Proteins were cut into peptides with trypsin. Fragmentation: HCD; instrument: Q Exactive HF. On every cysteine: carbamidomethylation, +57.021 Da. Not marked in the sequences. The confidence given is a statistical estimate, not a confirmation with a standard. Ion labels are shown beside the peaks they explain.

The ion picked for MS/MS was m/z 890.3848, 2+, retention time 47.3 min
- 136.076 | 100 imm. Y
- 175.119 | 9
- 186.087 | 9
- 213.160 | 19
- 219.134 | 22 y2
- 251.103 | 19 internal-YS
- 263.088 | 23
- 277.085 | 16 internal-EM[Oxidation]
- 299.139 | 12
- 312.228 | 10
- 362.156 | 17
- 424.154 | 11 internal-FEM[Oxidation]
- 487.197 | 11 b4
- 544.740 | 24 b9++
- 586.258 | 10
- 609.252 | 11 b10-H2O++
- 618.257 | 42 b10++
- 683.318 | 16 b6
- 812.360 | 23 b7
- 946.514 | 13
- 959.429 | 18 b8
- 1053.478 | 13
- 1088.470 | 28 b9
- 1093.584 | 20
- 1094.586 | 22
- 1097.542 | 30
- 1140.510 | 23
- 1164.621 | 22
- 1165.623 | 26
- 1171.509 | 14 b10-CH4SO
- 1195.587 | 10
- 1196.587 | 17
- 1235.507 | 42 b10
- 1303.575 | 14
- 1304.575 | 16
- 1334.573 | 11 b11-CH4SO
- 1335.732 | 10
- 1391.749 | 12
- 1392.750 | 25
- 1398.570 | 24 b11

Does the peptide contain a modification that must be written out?
Affirmative: oxidation on M1 and oxidation on M10.

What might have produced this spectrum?
M[Oxidation]TTHPVEFEM[Oxidation]YYSL (confidence 99%)
Likely also present: MMVLYSGTTCPFSQR, charge 2, m/z 889.41; its peaks: y1 175.119, b2 263.088, b3 362.156, y9 1053.478, y10 1140.510, y11 1303.575